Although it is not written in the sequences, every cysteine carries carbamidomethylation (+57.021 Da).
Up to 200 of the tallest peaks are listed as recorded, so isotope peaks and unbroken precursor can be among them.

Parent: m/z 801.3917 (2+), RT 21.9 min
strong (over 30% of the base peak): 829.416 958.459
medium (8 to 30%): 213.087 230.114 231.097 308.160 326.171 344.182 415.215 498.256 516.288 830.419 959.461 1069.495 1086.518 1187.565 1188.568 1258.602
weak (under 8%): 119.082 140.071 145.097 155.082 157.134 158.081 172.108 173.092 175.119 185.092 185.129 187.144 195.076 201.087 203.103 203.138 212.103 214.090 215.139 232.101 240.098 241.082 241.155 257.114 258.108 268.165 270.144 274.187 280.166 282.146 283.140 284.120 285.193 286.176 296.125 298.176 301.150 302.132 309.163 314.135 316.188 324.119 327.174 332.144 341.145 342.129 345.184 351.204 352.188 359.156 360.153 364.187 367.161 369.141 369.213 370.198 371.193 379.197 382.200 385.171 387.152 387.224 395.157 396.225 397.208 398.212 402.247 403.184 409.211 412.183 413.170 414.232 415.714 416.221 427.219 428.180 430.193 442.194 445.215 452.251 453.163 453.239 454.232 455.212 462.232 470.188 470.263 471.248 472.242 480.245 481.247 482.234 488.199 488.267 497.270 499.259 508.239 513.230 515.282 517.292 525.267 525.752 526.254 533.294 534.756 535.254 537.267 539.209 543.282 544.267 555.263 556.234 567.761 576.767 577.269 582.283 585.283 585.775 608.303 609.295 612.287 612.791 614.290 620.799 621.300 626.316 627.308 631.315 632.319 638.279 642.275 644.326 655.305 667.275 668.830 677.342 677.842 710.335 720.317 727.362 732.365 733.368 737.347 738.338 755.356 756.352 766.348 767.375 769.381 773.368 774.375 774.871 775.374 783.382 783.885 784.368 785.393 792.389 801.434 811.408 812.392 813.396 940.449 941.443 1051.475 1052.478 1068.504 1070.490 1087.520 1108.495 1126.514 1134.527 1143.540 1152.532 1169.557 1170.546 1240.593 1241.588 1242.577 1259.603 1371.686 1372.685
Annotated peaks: y1 +R 175.119 | y2 +V 274.187 | y3 +Q 402.247 | y4 +N 516.288 | y5 +D 631.315 | y6 +T 732.365 | y7 +P 829.416 | y8 +E 958.459 | y9 +Q 1086.518 | y10 +T 1187.565 | y11 +A 1258.602 | y12 +L 1371.686 | b2 +ET 231.097 | b3 +L 344.182 | b4 +A 415.215 | b6 +TQ 644.326 | b7 +E 773.368 | y5-NH3 614.290 | y7-H2O 811.408 | y7-NH3 812.392 | y8-H2O 940.449 | y9-NH3 1069.495 | y9-H2O^2 534.756 | y10-H2O 1169.557 | y10-NH3 1170.546 | y10-H2O^2 585.283 | y10-NH3^2 585.775 | y11-H2O 1240.593 | y11-H2O^2 620.799 | y12-H2O^2 677.342 | b2-H2O 213.087 | b3-H2O 326.171 | b4-H2O 397.208 | b5-H2O 498.256 | b6-H2O 626.316 | b7-H2O 755.356 | a2 203.103 | a3 316.188 | a4 387.224 | precursor-H2O^2 792.389 | internal AT-CO 145.097 | internal AT-H2O 155.082 | internal LA-CO 157.134 | internal AT 173.092 | internal LA 185.129 | internal TL-CO 187.144 | internal TQ-H2O 212.103 | internal TL 215.139 | internal TQ 230.114 | internal QE-H2O 240.098 | internal QE 258.108 | internal TLA-H2O 268.165 | internal ATQ-H2O 283.140 | internal TLA 286.176 | internal PTD-H2O 296.125 | internal ATQ 301.150 | internal PTD 314.135 | internal TQE-H2O 341.145 | internal TQE 359.156 | internal LATQ 414.232 | internal PTDN 428.180 | internal ATQE 430.193 | internal PTDNQ 556.234 | internal PTDNQV 655.305 | b2-H2O 13C 214.090 | b2 13C 232.101 | b3-H2O 13C 327.174 | b3 13C 345.184 | b4-H2O 13C 398.212 | b4 13C 416.221 | b5-H2O 13C 499.259 | y4 13C 517.292 | y9-H2O^2 13C 535.254 | y11-H2O^2 13C 621.300 | y5 13C 632.319 | y12-H2O^2 13C 677.842 | y6 13C 733.368 | b7 13C 774.375 | y7-NH3 13C 813.396 | y7 13C 830.419 | y8 13C 959.461 | y9-NH3 13C 1070.490 | y9 13C 1087.520 | y10 13C 1188.568 | y11-H2O 13C 1241.588 | y11 13C 1259.603 | y12 13C 1372.685
Sequences that fit:
- ETLATQEPTDNQVR [99%]
Modified residues: none
Molecular formula: C65H108N20O27
Precursor error: -0.3 ppm
Intensity explained: 80%
Bonds covered: 12 of 13
Order not shown by the fragments: E1-T2

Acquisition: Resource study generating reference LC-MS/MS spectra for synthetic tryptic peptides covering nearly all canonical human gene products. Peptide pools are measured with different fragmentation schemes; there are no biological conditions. Sample details: run type: standard. The data were collected using HCD fragmentation. Origin: chemical peptide synthesis.